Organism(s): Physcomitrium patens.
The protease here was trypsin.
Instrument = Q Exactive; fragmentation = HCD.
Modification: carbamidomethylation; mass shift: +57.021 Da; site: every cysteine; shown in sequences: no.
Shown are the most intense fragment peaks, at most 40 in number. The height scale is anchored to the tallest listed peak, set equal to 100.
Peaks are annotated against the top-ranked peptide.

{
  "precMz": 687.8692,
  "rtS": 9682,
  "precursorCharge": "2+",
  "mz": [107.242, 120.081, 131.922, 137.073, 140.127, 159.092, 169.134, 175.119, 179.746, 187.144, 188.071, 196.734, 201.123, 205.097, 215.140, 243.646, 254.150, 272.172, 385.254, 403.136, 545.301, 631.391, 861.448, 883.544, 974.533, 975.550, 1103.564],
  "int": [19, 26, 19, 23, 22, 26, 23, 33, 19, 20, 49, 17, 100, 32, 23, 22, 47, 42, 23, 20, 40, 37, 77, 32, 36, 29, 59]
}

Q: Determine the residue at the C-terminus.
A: It is arginine (R).

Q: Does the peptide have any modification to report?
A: None to report.

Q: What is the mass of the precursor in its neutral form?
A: First m/z − 1.00728, then × 2: 1373.724 Da.

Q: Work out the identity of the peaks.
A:
ion	m/z
imm. F	120.081
y(1)	175.119
internal TL-CO	187.144
internal TL	215.140
b(3)-H2O	254.150
y(2)	272.172
y(3)	385.254
y(5)	631.391
y(7)	861.448
y(8)	974.533
b(10)	1103.564

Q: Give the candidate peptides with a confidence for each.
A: GTLEIDDFVIPR (near certain)

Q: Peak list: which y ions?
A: y1, y2, y3, y5, y7 and y8.

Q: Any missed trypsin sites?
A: The peptide contains none.